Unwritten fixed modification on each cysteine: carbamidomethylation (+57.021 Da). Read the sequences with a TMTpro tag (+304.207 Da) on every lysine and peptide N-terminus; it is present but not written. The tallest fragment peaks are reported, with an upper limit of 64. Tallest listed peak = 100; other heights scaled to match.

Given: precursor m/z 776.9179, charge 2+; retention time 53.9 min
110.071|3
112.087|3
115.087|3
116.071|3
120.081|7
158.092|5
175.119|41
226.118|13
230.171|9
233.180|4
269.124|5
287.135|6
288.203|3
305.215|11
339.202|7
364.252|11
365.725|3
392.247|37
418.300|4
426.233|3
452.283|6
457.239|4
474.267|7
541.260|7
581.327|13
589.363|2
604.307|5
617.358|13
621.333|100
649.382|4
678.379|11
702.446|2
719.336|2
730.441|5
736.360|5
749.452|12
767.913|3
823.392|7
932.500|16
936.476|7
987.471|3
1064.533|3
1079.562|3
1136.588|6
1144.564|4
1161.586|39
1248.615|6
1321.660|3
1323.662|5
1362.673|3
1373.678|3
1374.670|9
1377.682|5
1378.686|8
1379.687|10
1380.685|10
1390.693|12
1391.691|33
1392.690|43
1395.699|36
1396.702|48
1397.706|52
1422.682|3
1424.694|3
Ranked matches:
- SPQLSDFGLER (near certain, 99%)
Modifications: only the fixed ones | Intensity explained: 50% | Backbone bonds with an ion: 9 of 10 | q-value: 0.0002 | Species: Homo sapiens | Observed mass: 1551.821 Da | Residues whose order the peaks leave open: L9-E10
Interpreted peaks:
- 175.119: y(1) +R
- 474.267: y(4) +GLE
- 621.333: y(5) +F
- 736.360: y(6) +D
- 823.392: y(7) +S
- 936.476: y(8) +L
- 1064.533: y(9) +Q
- 1161.586: y(10) +P
- 392.247: b(1) +S
- 617.358: b(3) +PQ
- 730.441: b(4) +L
- 932.500: b(6) +SD
- 1079.562: b(7) +F
- 1136.588: b(8) +G
- 158.092: y(1)-17
- 287.135: y(2)-17
- 457.239: y(4)-17
- 604.307: y(5)-17
- 719.336: y(6)-17
- 1144.564: y(10)-17
- 364.252: a(1)
- 589.363: a(3)
- 702.446: a(4)
- 767.913: parent-18(2+)
- 226.118: PQ internal
- 339.202: PQL internal
- 426.233: PQLS internal
- 541.260: PQLSD internal
- 112.087: immonium R-17
- 120.081: immonium F
- 305.215: cleaved tag

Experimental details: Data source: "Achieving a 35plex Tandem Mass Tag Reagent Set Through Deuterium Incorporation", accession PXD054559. The sample was obtained from Homo sapiens. Sample conditions: material: cells. The proteins had been digested by trypsin. Tandem mass spectra were obtained by HCD.